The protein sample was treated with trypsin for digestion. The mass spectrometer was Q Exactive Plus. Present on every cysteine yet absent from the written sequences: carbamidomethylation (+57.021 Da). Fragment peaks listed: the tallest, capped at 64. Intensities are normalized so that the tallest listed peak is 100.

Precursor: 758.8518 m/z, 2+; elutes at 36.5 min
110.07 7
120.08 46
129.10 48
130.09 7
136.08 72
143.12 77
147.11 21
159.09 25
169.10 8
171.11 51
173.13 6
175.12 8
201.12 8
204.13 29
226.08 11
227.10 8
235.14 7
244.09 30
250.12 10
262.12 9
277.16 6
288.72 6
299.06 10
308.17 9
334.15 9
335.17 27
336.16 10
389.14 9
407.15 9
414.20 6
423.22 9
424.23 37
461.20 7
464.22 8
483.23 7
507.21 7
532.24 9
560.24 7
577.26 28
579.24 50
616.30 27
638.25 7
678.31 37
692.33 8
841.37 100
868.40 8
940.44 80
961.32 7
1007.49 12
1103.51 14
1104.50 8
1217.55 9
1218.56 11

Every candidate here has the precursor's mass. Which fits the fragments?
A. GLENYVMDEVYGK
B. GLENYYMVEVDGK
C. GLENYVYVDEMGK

Answer: C

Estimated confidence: near certain
Annotated peaks:
129.10	y1-H2O
130.09	y1-NH3
136.08	imm. Y
143.12	a2
147.11	y1
171.11	b2
204.13	y2
226.08	internal EN-H2O
244.09	internal EN
414.20	b4
464.22	y4
560.24	b5-NH3
577.26	b5
579.24	y5
678.31	y6
841.37	y7
940.44	y8
1103.51	y9
1217.55	y10
1218.56	y10 13C